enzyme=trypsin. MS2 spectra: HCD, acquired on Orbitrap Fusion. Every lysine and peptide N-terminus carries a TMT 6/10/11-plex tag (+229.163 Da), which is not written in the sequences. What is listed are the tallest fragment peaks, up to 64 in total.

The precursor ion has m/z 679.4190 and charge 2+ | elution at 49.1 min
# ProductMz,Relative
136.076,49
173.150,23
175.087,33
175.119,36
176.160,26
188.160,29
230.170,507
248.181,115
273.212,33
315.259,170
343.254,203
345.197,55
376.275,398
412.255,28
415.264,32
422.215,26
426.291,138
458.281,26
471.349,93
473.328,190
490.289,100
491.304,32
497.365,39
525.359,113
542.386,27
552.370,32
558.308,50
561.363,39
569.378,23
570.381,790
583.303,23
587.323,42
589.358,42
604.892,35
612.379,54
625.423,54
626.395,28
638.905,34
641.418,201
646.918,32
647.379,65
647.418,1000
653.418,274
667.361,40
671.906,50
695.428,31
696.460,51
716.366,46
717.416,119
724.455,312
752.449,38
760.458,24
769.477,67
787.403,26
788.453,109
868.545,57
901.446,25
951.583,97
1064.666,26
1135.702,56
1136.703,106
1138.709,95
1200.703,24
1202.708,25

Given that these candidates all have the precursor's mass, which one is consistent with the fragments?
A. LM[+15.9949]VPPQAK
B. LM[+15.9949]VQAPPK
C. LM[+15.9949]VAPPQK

B - LM[+15.9949]VQAPPK. Matched b and y ions by option: 6 for A, 11 for B and 6 for C.

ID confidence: 0.99
Peaks accounted for: 376.275 = y1+; 473.328 = y2+; 570.381 = y3+; 641.418 = y4+; 769.477 = y5+; 868.545 = y6+; 343.254 = b1+; 490.289 = b2+; 589.358 = b3+; 717.416 = b4+; 788.453 = b5+; 552.370 = y3-H2O+; 752.449 = y5-NH3+; 951.583 = y7-CH4SO+; 426.291 = b2-CH4SO+; 525.359 = b3-CH4SO+; 653.418 = b4-CH4SO+; 724.455 = b5-CH4SO+; 315.259 = a1+; 561.363 = a3+; 760.458 = a5+; 647.418 = prec-CH4SO++; 230.170 = whole tag